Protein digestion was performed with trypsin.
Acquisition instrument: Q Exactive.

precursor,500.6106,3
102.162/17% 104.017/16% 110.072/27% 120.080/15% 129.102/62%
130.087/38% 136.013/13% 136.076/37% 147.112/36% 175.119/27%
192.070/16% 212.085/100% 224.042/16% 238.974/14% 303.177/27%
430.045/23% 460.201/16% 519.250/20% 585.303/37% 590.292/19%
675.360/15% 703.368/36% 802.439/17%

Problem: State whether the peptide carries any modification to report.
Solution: No, none to report.

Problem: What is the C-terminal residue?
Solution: Arginine, i.e. R.

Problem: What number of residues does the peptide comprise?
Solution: Peptide length = 14 residues.

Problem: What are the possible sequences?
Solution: KDVNQIVIATDAGR
Probability correct: 0.99

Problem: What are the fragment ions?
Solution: 175.119 y1, 303.177 y3, 519.250 y5, 585.303 b5, 590.292 y6, 703.368 y7, 802.439 y8